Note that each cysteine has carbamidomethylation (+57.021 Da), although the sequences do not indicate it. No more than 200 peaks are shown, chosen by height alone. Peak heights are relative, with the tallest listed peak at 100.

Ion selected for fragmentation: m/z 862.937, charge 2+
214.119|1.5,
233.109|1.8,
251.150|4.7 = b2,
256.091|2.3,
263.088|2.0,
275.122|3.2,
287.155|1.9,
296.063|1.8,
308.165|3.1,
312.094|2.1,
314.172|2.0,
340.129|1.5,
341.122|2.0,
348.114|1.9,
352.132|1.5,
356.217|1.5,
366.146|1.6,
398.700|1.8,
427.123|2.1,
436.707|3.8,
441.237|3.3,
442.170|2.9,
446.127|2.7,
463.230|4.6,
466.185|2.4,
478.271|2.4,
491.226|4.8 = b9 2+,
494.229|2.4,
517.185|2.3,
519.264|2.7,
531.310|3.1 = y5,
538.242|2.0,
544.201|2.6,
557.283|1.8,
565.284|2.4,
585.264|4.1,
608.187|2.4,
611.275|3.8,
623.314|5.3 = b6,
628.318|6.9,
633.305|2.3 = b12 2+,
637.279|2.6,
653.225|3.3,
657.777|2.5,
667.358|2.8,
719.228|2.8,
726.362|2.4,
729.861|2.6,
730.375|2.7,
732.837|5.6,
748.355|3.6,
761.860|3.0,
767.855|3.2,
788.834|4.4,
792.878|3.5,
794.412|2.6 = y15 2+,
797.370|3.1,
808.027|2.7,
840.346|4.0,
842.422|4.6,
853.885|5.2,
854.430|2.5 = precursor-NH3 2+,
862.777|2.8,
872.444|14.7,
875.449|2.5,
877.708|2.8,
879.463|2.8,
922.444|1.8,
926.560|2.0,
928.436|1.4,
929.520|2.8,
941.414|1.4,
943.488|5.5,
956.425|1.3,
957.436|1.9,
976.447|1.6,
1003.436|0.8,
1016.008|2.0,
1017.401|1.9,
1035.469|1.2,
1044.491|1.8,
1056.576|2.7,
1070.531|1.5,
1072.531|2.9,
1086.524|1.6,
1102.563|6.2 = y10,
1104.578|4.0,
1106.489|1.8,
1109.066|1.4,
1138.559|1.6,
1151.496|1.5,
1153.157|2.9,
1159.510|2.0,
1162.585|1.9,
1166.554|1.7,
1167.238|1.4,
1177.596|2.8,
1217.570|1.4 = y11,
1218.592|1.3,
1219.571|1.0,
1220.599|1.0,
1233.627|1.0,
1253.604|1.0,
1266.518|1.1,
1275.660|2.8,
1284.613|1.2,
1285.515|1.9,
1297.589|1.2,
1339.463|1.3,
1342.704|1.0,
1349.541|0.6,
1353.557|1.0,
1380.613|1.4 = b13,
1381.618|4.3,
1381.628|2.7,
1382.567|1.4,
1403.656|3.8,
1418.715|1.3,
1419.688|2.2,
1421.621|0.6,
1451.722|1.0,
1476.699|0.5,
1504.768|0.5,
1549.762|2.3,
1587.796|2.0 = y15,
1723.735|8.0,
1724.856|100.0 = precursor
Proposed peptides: {"HIGSIDPTCNVADVVK": "90%"}
Modified residues: only the fixed ones
Molecular formula: C73H121N21O25S
Calculated mass: 1723.8563 Da
Explained intensity: 32%
Bonds covered: 8 of 15
Protein: [Pyruvate dehydrogenase (acetyl-transferring)] kinase isozyme 3, mitochondrial (Pdk3, Q922H2)
Observed mass: 1723.859 Da

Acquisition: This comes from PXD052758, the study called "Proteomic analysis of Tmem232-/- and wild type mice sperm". Sample species: Mus musculus. Sperm lysed in 8 M urea with protease inhibitors, sonicated, BCA-quantified, trypsin-digested, TMT-labelled; UPLC coupled to timsTOF Pro; MaxQuant search against UniProt mouse. The sample: material: sperm from caudal epididymis; time: 8 weeks old; multiplexed genotypes: Tmem232 knockout and wild type. Digestion: trypsin. Run on timsTOF Pro. Fragment peaks have been charge-reduced to 1+ wherever their charge could be determined.